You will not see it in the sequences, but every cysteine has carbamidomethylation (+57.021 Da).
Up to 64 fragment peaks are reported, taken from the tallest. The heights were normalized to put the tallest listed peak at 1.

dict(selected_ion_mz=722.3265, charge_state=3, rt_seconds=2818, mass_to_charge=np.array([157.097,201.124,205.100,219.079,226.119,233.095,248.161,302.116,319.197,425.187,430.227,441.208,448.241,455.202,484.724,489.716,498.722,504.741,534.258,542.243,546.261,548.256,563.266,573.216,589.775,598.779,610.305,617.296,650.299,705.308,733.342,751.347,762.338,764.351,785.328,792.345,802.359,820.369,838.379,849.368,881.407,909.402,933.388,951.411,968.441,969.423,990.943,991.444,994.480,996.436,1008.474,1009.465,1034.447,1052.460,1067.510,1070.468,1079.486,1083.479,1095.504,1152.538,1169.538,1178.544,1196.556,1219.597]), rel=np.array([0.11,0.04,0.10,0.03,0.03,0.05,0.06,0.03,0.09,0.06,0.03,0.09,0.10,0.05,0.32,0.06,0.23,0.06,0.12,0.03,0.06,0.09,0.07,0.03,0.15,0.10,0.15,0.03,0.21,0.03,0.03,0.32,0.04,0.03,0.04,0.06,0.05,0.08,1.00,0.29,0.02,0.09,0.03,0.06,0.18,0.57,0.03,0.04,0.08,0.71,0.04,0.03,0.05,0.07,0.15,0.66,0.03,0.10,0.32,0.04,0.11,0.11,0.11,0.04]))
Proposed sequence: SPGARCYGFVTMSTSDEATK (99%)
Theoretical neutral mass: 2163.9565 Da | Matched intensity: 80% | Protein match: Scaffold attachment factor B2 (SAFB2, Q14151) | Species: Homo sapiens | Neutral mass: 2163.958 Da | Residues whose order the peaks leave open: S1-P2, G3-Y7, T19-K20
Peak assignments: {"838.379": "y8", "996.436": "b9", "1070.468": "y10", "969.423": "y9", "1095.504": "b10", "751.347": "y7", "849.368": "b8", "498.722": "b9++", "650.299": "y6", "968.441": "a9", "589.775": "b11-H2O++", "1067.510": "a10", "1169.538": "y11", "1196.556": "b11", "1178.544": "b11-H2O", "157.097": "a2", "598.779": "b11++", "205.100": "int(TM-CO)", "448.241": "y4", "548.256": "b10++", "319.197": "y3", "820.369": "y8-H2O", "1052.460": "y10-H2O", "563.266": "y5", "489.716": "b9-H2O++", "248.161": "y2", "951.411": "y9-H2O", "792.345": "b7", "425.187": "b8++", "233.095": "int(TM)", "991.444": "y18++ isotope", "201.124": "int(VT)", "733.342": "y7-H2O", "430.227": "y4-H2O", "226.119": "int(PGA)", "764.351": "a7", "990.943": "y18++", "219.079": "int(MS)"}

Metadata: Taxonomy: Homo sapiens. Sample details: strain: U2OS; treatment: untreated; time: 0 h; extract: His10-SUMO-2 conjugate purification (denaturing). Enzyme: trypsin. The peptide ions were fragmented by HCD.